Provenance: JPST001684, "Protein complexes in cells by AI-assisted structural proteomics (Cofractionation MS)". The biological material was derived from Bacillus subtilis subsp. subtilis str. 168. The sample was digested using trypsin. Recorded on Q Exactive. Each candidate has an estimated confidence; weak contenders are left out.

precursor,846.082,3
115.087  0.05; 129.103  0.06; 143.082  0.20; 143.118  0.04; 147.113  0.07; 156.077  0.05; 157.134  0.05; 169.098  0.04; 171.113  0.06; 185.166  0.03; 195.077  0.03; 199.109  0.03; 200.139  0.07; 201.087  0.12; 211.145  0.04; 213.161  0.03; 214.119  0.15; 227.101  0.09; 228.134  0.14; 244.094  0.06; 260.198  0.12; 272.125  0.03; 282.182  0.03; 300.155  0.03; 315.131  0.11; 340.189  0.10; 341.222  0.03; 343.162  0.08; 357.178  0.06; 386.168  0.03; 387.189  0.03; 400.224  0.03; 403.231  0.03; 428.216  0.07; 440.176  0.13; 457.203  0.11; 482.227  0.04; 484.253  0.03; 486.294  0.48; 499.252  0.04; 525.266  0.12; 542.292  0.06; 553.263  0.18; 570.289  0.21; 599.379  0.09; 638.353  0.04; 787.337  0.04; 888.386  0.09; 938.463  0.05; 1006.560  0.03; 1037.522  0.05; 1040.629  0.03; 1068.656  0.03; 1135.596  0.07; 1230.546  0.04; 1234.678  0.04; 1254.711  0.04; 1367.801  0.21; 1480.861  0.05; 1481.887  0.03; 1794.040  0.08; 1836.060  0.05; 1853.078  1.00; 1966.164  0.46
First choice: AALNNPEVEVVAVNDLTDANM(+15.99)LAH
Est. probability: 85%
Share of listed intensity explained: 10%
Bonds covered: 8 of 23
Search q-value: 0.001
Source protein: Glyceraldehyde-3-phosphate dehydrogenase 1 (gapA, P09124)
Location: 20-43
Observed mass: 2535.224 Da
Annotated peaks: y1 (156.077), y7 (787.337), y8 (888.386), y11 (1230.546), b2 (143.082), b5 (484.253), b9 (938.463), b10 (1037.522), a2 (115.087)